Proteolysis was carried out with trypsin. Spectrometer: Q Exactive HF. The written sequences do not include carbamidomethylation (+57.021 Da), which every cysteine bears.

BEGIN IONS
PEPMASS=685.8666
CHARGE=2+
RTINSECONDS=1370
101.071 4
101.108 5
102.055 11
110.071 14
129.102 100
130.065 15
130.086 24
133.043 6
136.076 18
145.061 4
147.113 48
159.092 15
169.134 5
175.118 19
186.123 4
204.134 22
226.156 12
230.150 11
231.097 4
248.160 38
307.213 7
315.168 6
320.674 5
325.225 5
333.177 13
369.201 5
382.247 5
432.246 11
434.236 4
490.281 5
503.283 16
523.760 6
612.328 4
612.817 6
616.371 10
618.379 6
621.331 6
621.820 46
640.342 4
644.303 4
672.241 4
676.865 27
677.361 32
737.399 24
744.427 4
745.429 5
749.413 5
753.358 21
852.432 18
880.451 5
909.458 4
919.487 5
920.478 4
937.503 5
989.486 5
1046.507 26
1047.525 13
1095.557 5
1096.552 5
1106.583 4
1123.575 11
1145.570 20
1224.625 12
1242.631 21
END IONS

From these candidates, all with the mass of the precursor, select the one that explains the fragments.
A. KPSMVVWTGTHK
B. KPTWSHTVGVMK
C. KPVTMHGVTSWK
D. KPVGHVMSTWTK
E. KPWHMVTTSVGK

Answer D: KPVGHVMSTWTK. Matches among the b and y ions: 7 for A, 9 for B, 11 for C, 20 for D and 9 for E.

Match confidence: confident
Peak assignments: a1 101.11, imm. H 110.07, y1-H2O 129.10, y1-NH3 130.09, y1 147.11, imm. W 159.09, b2 226.16, y2-H2O 230.15, y2 248.16, b3-H2O 307.21, b3 325.23, b4 382.25, y3 434.24, int(PVGHV) 490.28, y9(2+) 523.76, b11(2+) 612.82, b6 618.38, y11(2+) 621.82, p-H2O(2+) 676.87, p-NH3(2+) 677.36, b7 749.41, y6 753.36, y7 852.43, b9-H2O 919.49, b9-NH3 920.48, b9 937.50, y8 989.49, y9 1046.51, b10 1123.58, y10 1145.57, b11 1224.63, y11 1242.63